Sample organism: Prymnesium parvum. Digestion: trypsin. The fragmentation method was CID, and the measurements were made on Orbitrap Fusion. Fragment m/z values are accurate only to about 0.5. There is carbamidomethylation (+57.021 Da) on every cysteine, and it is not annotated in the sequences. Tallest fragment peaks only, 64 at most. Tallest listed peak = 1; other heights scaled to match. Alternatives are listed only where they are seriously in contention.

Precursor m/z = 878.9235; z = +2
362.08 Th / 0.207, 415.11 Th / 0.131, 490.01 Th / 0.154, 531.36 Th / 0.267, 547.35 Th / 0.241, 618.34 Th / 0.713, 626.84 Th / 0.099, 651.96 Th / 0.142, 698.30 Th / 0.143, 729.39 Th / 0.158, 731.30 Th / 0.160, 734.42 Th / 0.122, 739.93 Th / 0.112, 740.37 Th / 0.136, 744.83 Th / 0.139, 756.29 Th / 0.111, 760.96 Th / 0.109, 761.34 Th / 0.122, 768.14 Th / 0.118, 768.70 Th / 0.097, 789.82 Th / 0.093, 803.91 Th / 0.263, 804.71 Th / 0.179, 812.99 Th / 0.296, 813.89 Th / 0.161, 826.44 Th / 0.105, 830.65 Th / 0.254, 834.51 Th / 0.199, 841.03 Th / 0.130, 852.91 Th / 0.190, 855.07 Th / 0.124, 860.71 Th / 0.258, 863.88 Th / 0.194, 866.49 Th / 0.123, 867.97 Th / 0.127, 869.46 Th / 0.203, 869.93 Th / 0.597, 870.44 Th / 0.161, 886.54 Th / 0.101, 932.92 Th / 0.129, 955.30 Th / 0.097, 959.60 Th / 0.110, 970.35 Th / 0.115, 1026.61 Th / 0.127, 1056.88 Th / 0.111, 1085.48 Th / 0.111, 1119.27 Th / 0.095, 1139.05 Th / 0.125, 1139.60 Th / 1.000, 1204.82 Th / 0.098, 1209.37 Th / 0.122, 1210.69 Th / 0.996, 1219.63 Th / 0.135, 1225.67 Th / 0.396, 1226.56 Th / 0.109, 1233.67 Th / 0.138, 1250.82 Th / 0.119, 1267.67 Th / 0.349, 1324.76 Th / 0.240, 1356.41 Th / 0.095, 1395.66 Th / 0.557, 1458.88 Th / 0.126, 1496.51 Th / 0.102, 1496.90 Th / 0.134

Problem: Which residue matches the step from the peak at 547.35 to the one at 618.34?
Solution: The gap comes to 70.99. The residue that fits is alanine (A), residue mass 71.04.

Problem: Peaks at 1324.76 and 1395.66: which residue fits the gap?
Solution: The residue matching the gap of 70.90 is alanine (A), residue mass 71.04.

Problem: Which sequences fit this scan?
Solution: LADTHPVEYIAGGATQN
Estimated confidence: 0.99
Also possible: none in contention

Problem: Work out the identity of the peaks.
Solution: y3 (362.08), y5 (490.01), y6 (547.35), y7 (618.34), y14(2+) (729.39), y8 (731.30), b7 (734.42), prec-H2O(2+) (869.93), b9 (1026.61), b10 (1139.60), b11 (1210.69), y12 (1219.63), b12 (1267.67), b13 (1324.76), b14 (1395.66), b15 (1496.90)

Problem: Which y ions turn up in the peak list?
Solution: y3, y5, y6, y7, y8, y12 and y14.

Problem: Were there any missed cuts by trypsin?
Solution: None.

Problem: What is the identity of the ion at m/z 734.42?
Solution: Ion: b7. m/z: 734.42. Corresponds to the first 7 residues (LADTHPV), charge 1+.